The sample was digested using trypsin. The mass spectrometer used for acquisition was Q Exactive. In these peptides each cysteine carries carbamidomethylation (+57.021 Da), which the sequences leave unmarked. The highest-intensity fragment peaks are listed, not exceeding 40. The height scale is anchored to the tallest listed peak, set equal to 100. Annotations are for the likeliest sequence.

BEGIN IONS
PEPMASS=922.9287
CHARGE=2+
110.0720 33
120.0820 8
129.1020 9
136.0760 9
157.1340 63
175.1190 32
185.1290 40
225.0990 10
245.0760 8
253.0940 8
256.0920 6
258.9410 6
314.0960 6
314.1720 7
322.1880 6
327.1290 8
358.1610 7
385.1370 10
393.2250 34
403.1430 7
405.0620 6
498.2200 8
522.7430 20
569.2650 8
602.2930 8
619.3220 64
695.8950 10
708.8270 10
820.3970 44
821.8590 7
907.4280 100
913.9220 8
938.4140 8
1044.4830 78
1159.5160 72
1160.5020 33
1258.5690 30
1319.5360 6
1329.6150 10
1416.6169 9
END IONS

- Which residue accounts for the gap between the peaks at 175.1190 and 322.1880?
  The distance between the peaks is 147.0690, which fits the residue mass of phenylalanine (F), 147.0684.

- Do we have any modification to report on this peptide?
  Modifications to report: none.

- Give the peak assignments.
  imm. H at 110.0720; imm. F at 120.0820; a2+ at 157.1340; y1+ at 175.1190; b2+ at 185.1290; internal HS at 225.0990; internal ED at 245.0760; internal DH at 253.0940; b3+ at 314.1720; y2+ at 322.1880; internal LED at 358.1610; y3+ at 393.2250; b5-H2O+ at 498.2200; y9++ at 522.7430; y5-NH3+ at 602.2930; y5+ at 619.3220; y13++ at 708.8270; y7+ at 820.3970; y15-H2O++ at 821.8590; y8+ at 907.4280; p-H2O++ at 913.9220; b9+ at 938.4140; y9+ at 1044.4830; y10+ at 1159.5160; y11+ at 1258.5690; y12+ at 1329.6150

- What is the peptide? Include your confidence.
  ALEDSAVDHSSNPEAFR
Probability correct: 0.99
Close rivals: n/a

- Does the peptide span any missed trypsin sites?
  No site was missed.

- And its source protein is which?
  T-complex protein 1 subunit beta (NCU02207, Q7S465), residues 137 to 153.

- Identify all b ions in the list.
  b2, b3 and b9.